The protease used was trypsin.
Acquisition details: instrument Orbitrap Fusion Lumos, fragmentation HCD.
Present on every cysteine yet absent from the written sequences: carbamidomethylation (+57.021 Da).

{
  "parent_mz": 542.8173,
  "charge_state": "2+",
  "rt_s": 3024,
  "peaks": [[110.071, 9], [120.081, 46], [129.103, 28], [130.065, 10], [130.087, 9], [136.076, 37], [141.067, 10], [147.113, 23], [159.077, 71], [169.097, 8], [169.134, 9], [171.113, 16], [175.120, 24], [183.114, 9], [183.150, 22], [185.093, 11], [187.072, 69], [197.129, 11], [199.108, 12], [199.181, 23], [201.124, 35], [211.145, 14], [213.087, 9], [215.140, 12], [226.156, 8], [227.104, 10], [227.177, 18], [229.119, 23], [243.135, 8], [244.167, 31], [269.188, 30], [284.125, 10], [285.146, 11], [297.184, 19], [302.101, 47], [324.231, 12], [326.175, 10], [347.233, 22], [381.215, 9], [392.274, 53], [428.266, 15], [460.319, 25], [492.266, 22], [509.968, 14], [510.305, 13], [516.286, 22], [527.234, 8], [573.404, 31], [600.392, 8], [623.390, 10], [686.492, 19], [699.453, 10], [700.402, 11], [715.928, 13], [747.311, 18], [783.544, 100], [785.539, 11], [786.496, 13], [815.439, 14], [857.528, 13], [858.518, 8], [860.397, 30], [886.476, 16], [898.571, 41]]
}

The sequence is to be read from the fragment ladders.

The precursor sits at m/z 542.8173 with charge 2+, so the neutral mass is 1083.620 Da.

y ladder (C-terminus first), start = water + proton (19.018):
y1 147.113: +128.095 = K
y3 347.233: +200.120 = tentatively L/I + S, or T + V, order unknown
y4 460.319: +113.086 = L/I
y5 573.404: +113.085 = L/I
y6 686.492: +113.088 = L/I
y7 783.544: +97.052 = P
y8 898.571: +115.027 = D
Spacing between the final y ion and MH+: 186.06 = tentatively A + D, or E + G, order unknown

b ions in order from the N-terminus, measured from a proton (1.007):
b 187.072: +186.065 = tentatively W, or A + D, or E + G, order unknown
b 302.101: +115.029 = D

So far the sequence reads {186.065}DPLLL{200.120}K, with masses in place of the unread parts. Each L may be isoleucine.

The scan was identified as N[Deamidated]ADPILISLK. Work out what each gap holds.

186.065 Da is N[Deamidated]A, whose residues add up to 186.064.
200.120 Da is SL, whose residues add up to 200.116.
Its calculated mass is 1083.618 Da, and the precursor gives 1083.620.

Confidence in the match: highly likely
Explained peaks:
mz,ion
129.10,y1-H2O+
130.09,y1-NH3+
147.11,y1+
159.08,a2+
187.07,b2+
284.13,internal ADP
302.10,b3+
324.23,internal PIL
326.18,internal DPI
347.23,y3+
392.27,y7++
460.32,y4+
573.40,y5+
686.49,y6+
783.54,y7+
898.57,y8+